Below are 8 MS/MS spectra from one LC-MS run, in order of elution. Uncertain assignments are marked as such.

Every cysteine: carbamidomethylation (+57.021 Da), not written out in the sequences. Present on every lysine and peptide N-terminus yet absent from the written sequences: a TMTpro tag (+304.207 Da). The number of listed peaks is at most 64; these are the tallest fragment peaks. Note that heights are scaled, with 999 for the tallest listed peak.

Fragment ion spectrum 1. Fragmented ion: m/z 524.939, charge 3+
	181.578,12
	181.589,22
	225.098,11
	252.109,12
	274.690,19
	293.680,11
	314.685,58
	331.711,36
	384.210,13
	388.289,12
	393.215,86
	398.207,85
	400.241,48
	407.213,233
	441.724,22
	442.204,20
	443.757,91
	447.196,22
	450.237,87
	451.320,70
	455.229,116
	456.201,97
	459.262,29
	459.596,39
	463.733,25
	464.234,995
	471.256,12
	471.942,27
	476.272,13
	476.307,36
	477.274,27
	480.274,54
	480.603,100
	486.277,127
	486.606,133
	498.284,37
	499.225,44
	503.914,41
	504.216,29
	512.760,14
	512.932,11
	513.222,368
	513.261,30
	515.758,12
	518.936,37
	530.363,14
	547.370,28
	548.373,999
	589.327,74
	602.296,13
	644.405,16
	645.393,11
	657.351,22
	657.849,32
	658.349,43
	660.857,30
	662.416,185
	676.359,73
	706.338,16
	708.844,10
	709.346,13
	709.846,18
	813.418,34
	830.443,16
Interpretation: T[Phospho]NSSHNPK
How sure: 0.70
Lower-ranked matches: TNS[Phospho]SHNPK (0.25)
Same sequence; the site is what is uncertain.
Identified fragments under the best match:
	181.578,12 <n/a>
	181.589,22 <n/a>
	225.098,11 <internal SH>
	252.109,12 <internal HN>
	274.690,19 <y2²⁺>
	293.680,11 <n/a>
	314.685,58 <n/a>
	331.711,36 <y3²⁺>
	384.210,13 <n/a>
	388.289,12 <n/a>
	393.215,86 <n/a>
	398.207,85 <n/a>
	400.241,48 <y4²⁺>
	407.213,233 <b5-H3PO4²⁺>
	441.724,22 <n/a>
	442.204,20 <n/a>
	443.757,91 <y5²⁺>
	447.196,22 <b5-H2O²⁺>
	450.237,87 <n/a>
	451.320,70 <y1>
	455.229,116 <n/a>
	456.201,97 <b5²⁺>
	459.262,29 <n/a>
	459.596,39 <n/a>
	463.733,25 <n/a>
	464.234,995 <b6-H3PO4²⁺>
	471.256,12 <n/a>
	471.942,27 <n/a>
	476.272,13 <n/a>
	476.307,36 <n/a>
	477.274,27 <n/a>
	480.274,54 <n/a>
	480.603,100 <n/a>
	486.277,127 <n/a>
	486.606,133 <n/a>
	498.284,37 <n/a>
	499.225,44 <n/a>
	503.914,41 <n/a>
	504.216,29 <b6-H2O²⁺>
	512.760,14 <b7-H3PO4²⁺>
	512.932,11 <n/a>
	513.222,368 <b6²⁺>
	513.261,30 <n/a>
	515.758,12 <n/a>
	518.936,37 <p-H2O³⁺>
	530.363,14 <y2-H2O>
	547.370,28 <n/a>
	548.373,999 <y2>
	589.327,74 <b3-H3PO4>
	602.296,13 <n/a>
	644.405,16 <y3-H2O>
	645.393,11 <y3-NH3>
	657.351,22 <n/a>
	657.849,32 <n/a>
	658.349,43 <n/a>
	660.857,30 <n/a>
	662.416,185 <y3>
	676.359,73 <b4-H3PO4>
	706.338,16 <n/a>
	708.844,10 <n/a>
	709.346,13 <n/a>
	709.846,18 <n/a>
	813.418,34 <b5-H3PO4>
	830.443,16 <n/a>

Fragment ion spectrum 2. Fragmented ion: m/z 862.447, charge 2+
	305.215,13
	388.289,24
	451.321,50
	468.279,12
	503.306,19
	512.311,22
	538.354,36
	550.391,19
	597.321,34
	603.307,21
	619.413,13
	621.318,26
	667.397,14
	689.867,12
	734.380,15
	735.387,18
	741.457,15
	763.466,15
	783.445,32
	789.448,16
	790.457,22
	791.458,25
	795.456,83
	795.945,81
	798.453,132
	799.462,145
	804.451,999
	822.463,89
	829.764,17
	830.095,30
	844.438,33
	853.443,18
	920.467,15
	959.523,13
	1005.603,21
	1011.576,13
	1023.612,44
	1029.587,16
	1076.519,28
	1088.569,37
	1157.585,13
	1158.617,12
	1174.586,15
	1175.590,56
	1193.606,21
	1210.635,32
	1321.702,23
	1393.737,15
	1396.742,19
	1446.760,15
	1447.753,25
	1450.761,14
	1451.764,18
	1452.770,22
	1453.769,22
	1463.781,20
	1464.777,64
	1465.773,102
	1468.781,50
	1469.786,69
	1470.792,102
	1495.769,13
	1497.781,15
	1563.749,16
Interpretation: S[Phospho]NDRLSESK
How sure: 0.60
Lower-ranked matches: SNDRLS[Phospho]ESK (0.30)
Same sequence; the site is what is uncertain.
Identified fragments under the best match:
	305.215,13 <intact tag>
	388.289,24 <n/a>
	451.321,50 <y1>
	468.279,12 <n/a>
	503.306,19 <y6-H2O²⁺>
	512.311,22 <y6²⁺>
	538.354,36 <y2>
	550.391,19 <n/a>
	597.321,34 <n/a>
	603.307,21 <b3-H3PO4>
	619.413,13 <n/a>
	621.318,26 <n/a>
	667.397,14 <y3>
	689.867,12 <n/a>
	734.380,15 <n/a>
	735.387,18 <n/a>
	741.457,15 <n/a>
	763.466,15 <n/a>
	783.445,32 <n/a>
	789.448,16 <n/a>
	790.457,22 <n/a>
	791.458,25 <n/a>
	795.456,83 <n/a>
	795.945,81 <n/a>
	798.453,132 <n/a>
	799.462,145 <n/a>
	804.451,999 <n/a>
	822.463,89 <n/a>
	829.764,17 <n/a>
	830.095,30 <n/a>
	844.438,33 <n/a>
	853.443,18 <p-H2O²⁺>
	920.467,15 <n/a>
	959.523,13 <b6-H3PO4>
	1005.603,21 <y6-H2O>
	1011.576,13 <n/a>
	1023.612,44 <y6>
	1029.587,16 <n/a>
	1076.519,28 <n/a>
	1088.569,37 <b7-H3PO4>
	1157.585,13 <n/a>
	1158.617,12 <n/a>
	1174.586,15 <n/a>
	1175.590,56 <n/a>
	1193.606,21 <n/a>
	1210.635,32 <n/a>
	1321.702,23 <n/a>
	1393.737,15 <n/a>
	1396.742,19 <n/a>
	1446.760,15 <n/a>
	1447.753,25 <n/a>
	1450.761,14 <n/a>
	1451.764,18 <n/a>
	1452.770,22 <n/a>
	1453.769,22 <n/a>
	1463.781,20 <n/a>
	1464.777,64 <n/a>
	1465.773,102 <n/a>
	1468.781,50 <n/a>
	1469.786,69 <n/a>
	1470.792,102 <n/a>
	1495.769,13 <n/a>
	1497.781,15 <n/a>
	1563.749,16 <n/a>

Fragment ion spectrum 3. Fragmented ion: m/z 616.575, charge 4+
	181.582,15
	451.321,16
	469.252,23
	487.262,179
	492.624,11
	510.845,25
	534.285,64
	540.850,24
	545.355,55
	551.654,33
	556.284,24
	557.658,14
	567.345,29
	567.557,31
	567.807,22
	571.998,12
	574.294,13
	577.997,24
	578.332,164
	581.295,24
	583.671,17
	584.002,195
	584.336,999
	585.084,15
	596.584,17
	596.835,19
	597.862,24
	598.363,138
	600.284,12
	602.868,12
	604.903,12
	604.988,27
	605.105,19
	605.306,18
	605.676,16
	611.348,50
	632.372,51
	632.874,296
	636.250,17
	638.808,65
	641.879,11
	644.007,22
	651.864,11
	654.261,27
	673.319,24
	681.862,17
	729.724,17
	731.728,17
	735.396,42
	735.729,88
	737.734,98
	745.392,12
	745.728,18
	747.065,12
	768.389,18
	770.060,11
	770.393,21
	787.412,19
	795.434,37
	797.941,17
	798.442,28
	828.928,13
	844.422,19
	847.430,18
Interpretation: NDINERDDS[Phospho]HKK
How sure: 0.90
Share of listed intensity explained: 9%
Backbone bonds with an ion: 5 of 11
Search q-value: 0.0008
Residues whose order the peaks leave open: N1-D2, I3-D7, H10-K11
Identified fragments:
	181.582,15 <n/a>
	451.321,16 <y1>
	469.252,23 <n/a>
	487.262,179 <n/a>
	492.624,11 <n/a>
	510.845,25 <y3²⁺>
	534.285,64 <b2>
	540.850,24 <n/a>
	545.355,55 <y4-H3PO4²⁺>
	551.654,33 <n/a>
	556.284,24 <n/a>
	557.658,14 <n/a>
	567.345,29 <n/a>
	567.557,31 <n/a>
	567.807,22 <n/a>
	571.998,12 <n/a>
	574.294,13 <n/a>
	577.997,24 <n/a>
	578.332,164 <n/a>
	581.295,24 <b7²⁺>
	583.671,17 <n/a>
	584.002,195 <n/a>
	584.336,999 <n/a>
	585.084,15 <n/a>
	596.584,17 <n/a>
	596.835,19 <n/a>
	597.862,24 <n/a>
	598.363,138 <n/a>
	600.284,12 <n/a>
	602.868,12 <y5-H3PO4²⁺>
	604.903,12 <n/a>
	604.988,27 <n/a>
	605.105,19 <n/a>
	605.306,18 <n/a>
	605.676,16 <n/a>
	611.348,50 <n/a>
	632.372,51 <n/a>
	632.874,296 <n/a>
	636.250,17 <n/a>
	638.808,65 <b8²⁺>
	641.879,11 <n/a>
	644.007,22 <y10³⁺>
	651.864,11 <y5²⁺>
	654.261,27 <n/a>
	673.319,24 <b9-H3PO4²⁺>
	681.862,17 <n/a>
	729.724,17 <n/a>
	731.728,17 <n/a>
	735.396,42 <n/a>
	735.729,88 <n/a>
	737.734,98 <n/a>
	745.392,12 <n/a>
	745.728,18 <n/a>
	747.065,12 <n/a>
	768.389,18 <n/a>
	770.060,11 <n/a>
	770.393,21 <n/a>
	787.412,19 <n/a>
	795.434,37 <n/a>
	797.941,17 <n/a>
	798.442,28 <n/a>
	828.928,13 <n/a>
	844.422,19 <n/a>
	847.430,18 <n/a>

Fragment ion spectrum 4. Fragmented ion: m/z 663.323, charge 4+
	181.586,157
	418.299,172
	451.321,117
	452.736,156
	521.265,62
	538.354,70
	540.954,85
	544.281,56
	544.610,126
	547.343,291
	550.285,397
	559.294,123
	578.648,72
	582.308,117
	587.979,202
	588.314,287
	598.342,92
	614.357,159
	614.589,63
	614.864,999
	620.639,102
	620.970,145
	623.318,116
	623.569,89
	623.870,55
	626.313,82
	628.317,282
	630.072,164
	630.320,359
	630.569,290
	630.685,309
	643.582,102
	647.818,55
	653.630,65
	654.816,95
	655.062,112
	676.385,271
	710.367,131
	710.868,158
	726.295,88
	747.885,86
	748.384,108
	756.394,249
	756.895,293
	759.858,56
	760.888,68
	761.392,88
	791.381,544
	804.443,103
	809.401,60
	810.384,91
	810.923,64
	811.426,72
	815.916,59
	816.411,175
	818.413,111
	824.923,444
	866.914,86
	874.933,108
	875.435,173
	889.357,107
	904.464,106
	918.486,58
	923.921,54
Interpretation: LEEQNNTHLQHLYS[Phospho]QQQR
How sure: 0.99
Share of listed intensity explained: 53%
Backbone bonds with an ion: 10 of 17
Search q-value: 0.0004
Residues whose order the peaks leave open: N6-Q10, Q15-R18
Identified fragments:
	181.586,157 <n/a>
	418.299,172 <b1>
	451.321,117 <n/a>
	452.736,156 <y7-H3PO4²⁺>
	521.265,62 <y8-H3PO4²⁺>
	538.354,70 <n/a>
	540.954,85 <n/a>
	544.281,56 <n/a>
	544.610,126 <n/a>
	547.343,291 <b2>
	550.285,397 <b11³⁺>
	559.294,123 <y4>
	578.648,72 <n/a>
	582.308,117 <n/a>
	587.979,202 <b12³⁺>
	588.314,287 <b12³⁺ isotope>
	598.342,92 <n/a>
	614.357,159 <n/a>
	614.589,63 <n/a>
	614.864,999 <n/a>
	620.639,102 <n/a>
	620.970,145 <n/a>
	623.318,116 <n/a>
	623.569,89 <n/a>
	623.870,55 <n/a>
	626.313,82 <n/a>
	628.317,282 <y5-H3PO4>
	630.072,164 <n/a>
	630.320,359 <n/a>
	630.569,290 <n/a>
	630.685,309 <n/a>
	643.582,102 <n/a>
	647.818,55 <n/a>
	653.630,65 <n/a>
	654.816,95 <n/a>
	655.062,112 <n/a>
	676.385,271 <b3>
	710.367,131 <y11-H3PO4²⁺>
	710.868,158 <y11-H3PO4²⁺ isotope>
	726.295,88 <y5>
	747.885,86 <b10-NH3²⁺>
	748.384,108 <b10-NH3²⁺ isotope>
	756.394,249 <b10²⁺>
	756.895,293 <b10²⁺ isotope>
	759.858,56 <n/a>
	760.888,68 <y12-H3PO4²⁺>
	761.392,88 <y12-H3PO4²⁺ isotope>
	791.381,544 <y6-H3PO4>
	804.443,103 <b4>
	809.401,60 <n/a>
	810.384,91 <n/a>
	810.923,64 <n/a>
	811.426,72 <n/a>
	815.916,59 <b11-H2O²⁺>
	816.411,175 <b11-NH3²⁺>
	818.413,111 <n/a>
	824.923,444 <b11²⁺>
	866.914,86 <n/a>
	874.933,108 <y14-H3PO4²⁺>
	875.435,173 <y14-H3PO4²⁺ isotope>
	889.357,107 <y6>
	904.464,106 <y7-H3PO4>
	918.486,58 <b5>
	923.921,54 <y14²⁺>

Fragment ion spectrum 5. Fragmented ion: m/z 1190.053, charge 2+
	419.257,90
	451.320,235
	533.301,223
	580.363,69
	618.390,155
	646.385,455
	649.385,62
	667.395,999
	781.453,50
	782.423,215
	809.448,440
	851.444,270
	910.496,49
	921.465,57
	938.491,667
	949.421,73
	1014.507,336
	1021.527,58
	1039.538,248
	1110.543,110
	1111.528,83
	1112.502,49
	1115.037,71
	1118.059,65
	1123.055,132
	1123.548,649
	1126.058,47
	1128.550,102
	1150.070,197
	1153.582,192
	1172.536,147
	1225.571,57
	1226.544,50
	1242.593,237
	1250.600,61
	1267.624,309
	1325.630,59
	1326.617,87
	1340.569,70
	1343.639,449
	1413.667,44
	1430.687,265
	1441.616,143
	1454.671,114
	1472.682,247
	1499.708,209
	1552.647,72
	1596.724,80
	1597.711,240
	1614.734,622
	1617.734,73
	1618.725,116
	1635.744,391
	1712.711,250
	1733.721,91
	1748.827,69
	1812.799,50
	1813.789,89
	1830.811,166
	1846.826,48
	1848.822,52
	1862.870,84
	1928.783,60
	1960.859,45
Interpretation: NNIYETNNYS[Phospho]DSEK
How sure: 0.99
Share of listed intensity explained: 77%
Backbone bonds with an ion: 13 of 13
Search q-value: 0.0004
Residues whose order the peaks leave open: none
Identified fragments:
	419.257,90 <b1>
	451.320,235 <y1>
	533.301,223 <b2>
	580.363,69 <y2>
	618.390,155 <a3>
	646.385,455 <b3>
	649.385,62 <y3-H2O>
	667.395,999 <y3>
	781.453,50 <a4>
	782.423,215 <y4>
	809.448,440 <b4>
	851.444,270 <y5-H3PO4>
	910.496,49 <a5>
	921.465,57 <b5-NH3>
	938.491,667 <b5>
	949.421,73 <y5>
	1014.507,336 <y6-H3PO4>
	1021.527,58 <b6-H2O>
	1039.538,248 <b6>
	1110.543,110 <n/a>
	1111.528,83 <n/a>
	1112.502,49 <n/a>
	1115.037,71 <n/a>
	1118.059,65 <n/a>
	1123.055,132 <n/a>
	1123.548,649 <n/a>
	1126.058,47 <n/a>
	1128.550,102 <y7-H3PO4>
	1150.070,197 <n/a>
	1153.582,192 <b7>
	1172.536,147 <n/a>
	1225.571,57 <n/a>
	1226.544,50 <n/a>
	1242.593,237 <y8-H3PO4>
	1250.600,61 <b8-NH3>
	1267.624,309 <b8>
	1325.630,59 <n/a>
	1326.617,87 <n/a>
	1340.569,70 <y8>
	1343.639,449 <y9-H3PO4>
	1413.667,44 <b9-NH3>
	1430.687,265 <b9>
	1441.616,143 <y9>
	1454.671,114 <n/a>
	1472.682,247 <y10-H3PO4>
	1499.708,209 <b10-H3PO4>
	1552.647,72 <y10-H2O>
	1596.724,80 <n/a>
	1597.711,240 <n/a>
	1614.734,622 <b11-H3PO4>
	1617.734,73 <n/a>
	1618.725,116 <n/a>
	1635.744,391 <y11-H3PO4>
	1712.711,250 <b11>
	1733.721,91 <y11>
	1748.827,69 <y12-H3PO4>
	1812.799,50 <n/a>
	1813.789,89 <n/a>
	1830.811,166 <b13-H3PO4>
	1846.826,48 <n/a>
	1848.822,52 <n/a>
	1862.870,84 <y13-H3PO4>
	1928.783,60 <b13>
	1960.859,45 <y13>

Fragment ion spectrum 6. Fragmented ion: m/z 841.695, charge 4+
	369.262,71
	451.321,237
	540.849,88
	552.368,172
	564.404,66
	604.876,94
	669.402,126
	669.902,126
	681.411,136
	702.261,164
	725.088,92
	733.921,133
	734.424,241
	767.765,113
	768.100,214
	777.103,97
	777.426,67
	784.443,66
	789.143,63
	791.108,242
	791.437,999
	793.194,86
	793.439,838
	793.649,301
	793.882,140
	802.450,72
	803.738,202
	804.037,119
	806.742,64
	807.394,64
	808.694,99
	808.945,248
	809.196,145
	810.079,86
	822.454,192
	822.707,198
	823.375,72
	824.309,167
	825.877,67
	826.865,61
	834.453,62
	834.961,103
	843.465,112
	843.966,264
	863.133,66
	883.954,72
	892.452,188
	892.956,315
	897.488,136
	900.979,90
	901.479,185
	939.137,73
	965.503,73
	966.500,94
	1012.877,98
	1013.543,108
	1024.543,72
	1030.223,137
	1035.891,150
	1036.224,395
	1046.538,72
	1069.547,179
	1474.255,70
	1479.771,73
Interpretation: KLTEQEENGTKES[Phospho]SEETK
How sure: 0.90
Lower-ranked matches: KLTEQEENGT[Phospho]KESSEETK (0.05)
Same sequence; the site is what is uncertain.
Share of listed intensity explained: 20%
Backbone bonds with an ion: 10 of 17
Residues whose order the peaks leave open: L2-E4, G9-S13, S14-E15
Identified fragments under the best match:
	369.262,71 <b1²⁺>
	451.321,237 <y1>
	540.849,88 <b4²⁺>
	552.368,172 <y2>
	564.404,66 <n/a>
	604.876,94 <b5²⁺>
	669.402,126 <b6²⁺>
	669.902,126 <b6²⁺ isotope>
	681.411,136 <y3>
	702.261,164 <n/a>
	725.088,92 <n/a>
	733.921,133 <b7²⁺>
	734.424,241 <n/a>
	767.765,113 <n/a>
	768.100,214 <n/a>
	777.103,97 <n/a>
	777.426,67 <n/a>
	784.443,66 <n/a>
	789.143,63 <n/a>
	791.108,242 <n/a>
	791.437,999 <n/a>
	793.194,86 <n/a>
	793.439,838 <n/a>
	793.649,301 <n/a>
	793.882,140 <n/a>
	802.450,72 <n/a>
	803.738,202 <n/a>
	804.037,119 <n/a>
	806.742,64 <n/a>
	807.394,64 <n/a>
	808.694,99 <n/a>
	808.945,248 <n/a>
	809.196,145 <n/a>
	810.079,86 <n/a>
	822.454,192 <n/a>
	822.707,198 <n/a>
	823.375,72 <n/a>
	824.309,167 <n/a>
	825.877,67 <n/a>
	826.865,61 <n/a>
	834.453,62 <n/a>
	834.961,103 <n/a>
	843.465,112 <y10-H3PO4²⁺>
	843.966,264 <n/a>
	863.133,66 <n/a>
	883.954,72 <n/a>
	892.452,188 <y10²⁺>
	892.956,315 <y10²⁺ isotope>
	897.488,136 <y5>
	900.979,90 <n/a>
	901.479,185 <n/a>
	939.137,73 <n/a>
	965.503,73 <n/a>
	966.500,94 <y6-H3PO4>
	1012.877,98 <n/a>
	1013.543,108 <n/a>
	1024.543,72 <n/a>
	1030.223,137 <n/a>
	1035.891,150 <n/a>
	1036.224,395 <n/a>
	1046.538,72 <n/a>
	1069.547,179 <n/a>
	1474.255,70 <n/a>
	1479.771,73 <n/a>

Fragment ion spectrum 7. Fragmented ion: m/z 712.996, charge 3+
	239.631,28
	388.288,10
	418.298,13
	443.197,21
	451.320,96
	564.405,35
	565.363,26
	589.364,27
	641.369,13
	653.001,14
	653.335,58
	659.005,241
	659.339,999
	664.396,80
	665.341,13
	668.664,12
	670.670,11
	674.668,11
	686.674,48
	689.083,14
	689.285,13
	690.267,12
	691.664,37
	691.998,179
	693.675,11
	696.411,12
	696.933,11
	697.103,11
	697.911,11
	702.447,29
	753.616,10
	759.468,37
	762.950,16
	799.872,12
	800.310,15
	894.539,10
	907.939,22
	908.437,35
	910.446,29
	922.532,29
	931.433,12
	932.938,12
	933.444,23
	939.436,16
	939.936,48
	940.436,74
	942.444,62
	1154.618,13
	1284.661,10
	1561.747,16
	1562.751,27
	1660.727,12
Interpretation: INGIGYYS[Phospho]EYDM[Oxidation]RR
How sure: 0.90
Share of listed intensity explained: 12%
Backbone bonds with an ion: 7 of 13
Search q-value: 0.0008
Residues whose order the peaks leave open: N2-G3, Y7-S8, E9-D11, M12-R14
Identified fragments:
	239.631,28 <y3²⁺>
	388.288,10 <n/a>
	418.298,13 <b1>
	443.197,21 <y6²⁺>
	451.320,96 <n/a>
	564.405,35 <n/a>
	565.363,26 <n/a>
	589.364,27 <b3>
	641.369,13 <n/a>
	653.001,14 <n/a>
	653.335,58 <n/a>
	659.005,241 <n/a>
	659.339,999 <n/a>
	664.396,80 <n/a>
	665.341,13 <n/a>
	668.664,12 <n/a>
	670.670,11 <n/a>
	674.668,11 <n/a>
	686.674,48 <n/a>
	689.083,14 <n/a>
	689.285,13 <n/a>
	690.267,12 <n/a>
	691.664,37 <p-CH4SO³⁺>
	691.998,179 <n/a>
	693.675,11 <n/a>
	696.411,12 <n/a>
	696.933,11 <n/a>
	697.103,11 <n/a>
	697.911,11 <n/a>
	702.447,29 <b4>
	753.616,10 <n/a>
	759.468,37 <b5>
	762.950,16 <n/a>
	799.872,12 <n/a>
	800.310,15 <n/a>
	894.539,10 <a6>
	907.939,22 <n/a>
	908.437,35 <n/a>
	910.446,29 <n/a>
	922.532,29 <b6>
	931.433,12 <n/a>
	932.938,12 <b13-H3PO4²⁺>
	933.444,23 <b13-H3PO4²⁺ isotope>
	939.436,16 <n/a>
	939.936,48 <n/a>
	940.436,74 <n/a>
	942.444,62 <n/a>
	1154.618,13 <b8-H3PO4>
	1284.661,10 <n/a>
	1561.747,16 <b11-H3PO4>
	1562.751,27 <b11-H3PO4 isotope>
	1660.727,12 <n/a>

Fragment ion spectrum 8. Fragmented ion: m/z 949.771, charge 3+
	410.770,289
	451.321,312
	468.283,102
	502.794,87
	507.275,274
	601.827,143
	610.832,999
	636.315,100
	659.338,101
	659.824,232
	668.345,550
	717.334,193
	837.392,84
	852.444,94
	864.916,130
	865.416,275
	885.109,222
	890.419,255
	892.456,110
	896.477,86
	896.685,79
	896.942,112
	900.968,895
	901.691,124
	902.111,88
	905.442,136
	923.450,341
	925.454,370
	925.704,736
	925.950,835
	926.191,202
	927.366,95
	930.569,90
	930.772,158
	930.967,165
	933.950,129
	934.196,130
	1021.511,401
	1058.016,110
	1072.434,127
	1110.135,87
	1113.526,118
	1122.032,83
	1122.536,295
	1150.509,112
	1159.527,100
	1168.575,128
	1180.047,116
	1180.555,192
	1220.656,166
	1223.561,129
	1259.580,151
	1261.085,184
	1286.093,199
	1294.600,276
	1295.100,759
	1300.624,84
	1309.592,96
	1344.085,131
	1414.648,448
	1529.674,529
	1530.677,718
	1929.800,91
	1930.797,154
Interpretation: SDENSAIFMDDSES[Phospho]DVNRK
How sure: 0.98
Share of listed intensity explained: 42%
Backbone bonds with an ion: 10 of 18
Residues whose order the peaks leave open: S1-D2, N4-S5, A6-I7, M9-D10, S12-S14, V16-R18
Identified fragments:
	410.770,289 <y4²⁺>
	451.321,312 <y1>
	468.283,102 <y5²⁺>
	502.794,87 <y6-H3PO4²⁺>
	507.275,274 <b2>
	601.827,143 <n/a>
	610.832,999 <y8-H3PO4²⁺>
	636.315,100 <b3>
	659.338,101 <n/a>
	659.824,232 <y8²⁺>
	668.345,550 <y9-H3PO4²⁺>
	717.334,193 <y9²⁺>
	837.392,84 <b5>
	852.444,94 <n/a>
	864.916,130 <y12-H3PO4²⁺>
	865.416,275 <n/a>
	885.109,222 <n/a>
	890.419,255 <b6-H2O>
	892.456,110 <n/a>
	896.477,86 <n/a>
	896.685,79 <n/a>
	896.942,112 <n/a>
	900.968,895 <n/a>
	901.691,124 <n/a>
	902.111,88 <n/a>
	905.442,136 <n/a>
	923.450,341 <n/a>
	925.454,370 <n/a>
	925.704,736 <n/a>
	925.950,835 <n/a>
	926.191,202 <n/a>
	927.366,95 <n/a>
	930.569,90 <n/a>
	930.772,158 <n/a>
	930.967,165 <n/a>
	933.950,129 <n/a>
	934.196,130 <n/a>
	1021.511,401 <b7>
	1058.016,110 <n/a>
	1072.434,127 <n/a>
	1110.135,87 <n/a>
	1113.526,118 <n/a>
	1122.032,83 <y17-H3PO4²⁺>
	1122.536,295 <n/a>
	1150.509,112 <n/a>
	1159.527,100 <n/a>
	1168.575,128 <b8>
	1180.047,116 <n/a>
	1180.555,192 <n/a>
	1220.656,166 <y8-H3PO4>
	1223.561,129 <n/a>
	1259.580,151 <n/a>
	1261.085,184 <n/a>
	1286.093,199 <n/a>
	1294.600,276 <n/a>
	1295.100,759 <n/a>
	1300.624,84 <y8-H2O>
	1309.592,96 <n/a>
	1344.085,131 <n/a>
	1414.648,448 <b10>
	1529.674,529 <b11>
	1530.677,718 <y10-H2O>
	1929.800,91 <b15-H3PO4>
	1930.797,154 <b15-H3PO4 isotope>

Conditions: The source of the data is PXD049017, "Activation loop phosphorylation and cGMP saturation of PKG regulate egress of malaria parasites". The sample was prepared from Plasmodium falciparum 3D7. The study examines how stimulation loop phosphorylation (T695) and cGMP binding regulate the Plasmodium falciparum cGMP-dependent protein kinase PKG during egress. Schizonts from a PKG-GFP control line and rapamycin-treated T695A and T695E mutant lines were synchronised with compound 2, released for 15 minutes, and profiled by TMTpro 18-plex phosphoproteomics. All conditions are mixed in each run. Proteolysis: trypsin. The fragmentation method was CID, and the measurements were made on Orbitrap Eclipse.